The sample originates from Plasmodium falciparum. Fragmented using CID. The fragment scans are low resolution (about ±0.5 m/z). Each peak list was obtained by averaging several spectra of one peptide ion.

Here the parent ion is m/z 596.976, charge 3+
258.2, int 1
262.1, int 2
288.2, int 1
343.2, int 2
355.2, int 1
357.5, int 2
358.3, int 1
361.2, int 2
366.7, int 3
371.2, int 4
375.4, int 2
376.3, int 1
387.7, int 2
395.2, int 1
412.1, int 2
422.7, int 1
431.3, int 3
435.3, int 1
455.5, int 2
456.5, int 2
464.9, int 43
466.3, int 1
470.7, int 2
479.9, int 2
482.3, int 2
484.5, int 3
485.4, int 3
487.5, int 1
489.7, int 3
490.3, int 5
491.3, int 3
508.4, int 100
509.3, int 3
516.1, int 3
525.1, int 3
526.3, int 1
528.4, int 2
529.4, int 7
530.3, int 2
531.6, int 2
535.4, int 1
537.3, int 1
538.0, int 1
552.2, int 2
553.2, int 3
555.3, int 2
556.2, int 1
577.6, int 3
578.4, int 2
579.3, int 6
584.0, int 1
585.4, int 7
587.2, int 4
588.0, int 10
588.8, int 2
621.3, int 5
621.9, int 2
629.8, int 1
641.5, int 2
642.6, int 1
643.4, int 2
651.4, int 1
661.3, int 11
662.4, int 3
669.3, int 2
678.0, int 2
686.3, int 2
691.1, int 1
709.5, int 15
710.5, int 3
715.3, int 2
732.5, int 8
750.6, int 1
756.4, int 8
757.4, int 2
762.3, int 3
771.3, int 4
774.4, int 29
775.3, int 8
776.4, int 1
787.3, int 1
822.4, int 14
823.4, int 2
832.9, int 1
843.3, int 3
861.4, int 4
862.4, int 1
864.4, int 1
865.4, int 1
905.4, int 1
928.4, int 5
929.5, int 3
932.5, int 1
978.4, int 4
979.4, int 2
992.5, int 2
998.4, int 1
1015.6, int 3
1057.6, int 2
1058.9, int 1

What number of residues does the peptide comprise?
It has 16 residues.

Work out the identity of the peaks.
m/z 732.5: y6
m/z 928.4: y8
m/z 464.9: y8 2+
m/z 1015.6: y9
m/z 508.4: y9 2+
m/z 621.3: y11 2+
m/z 678.0: y12 2+
m/z 661.3: b6
m/z 774.4: b7
m/z 861.4: b8
m/z 431.3: b8 2+
m/z 587.2: y5-NH3
m/z 662.4: b6 13C
m/z 775.3: b7 13C
m/z 862.4: b8 13C
m/z 929.5: y8 13C

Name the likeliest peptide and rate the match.
1) FTGELIISPVQNDNNK 0.99

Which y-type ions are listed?
y6, y8, y9, y11 and y12.

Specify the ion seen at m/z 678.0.
m/z 678.0 corresponds to y12 2+, i.e. the last 12 residues (LIISPVQNDNNK), charge 2+.

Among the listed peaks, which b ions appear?
b6, b7 and b8.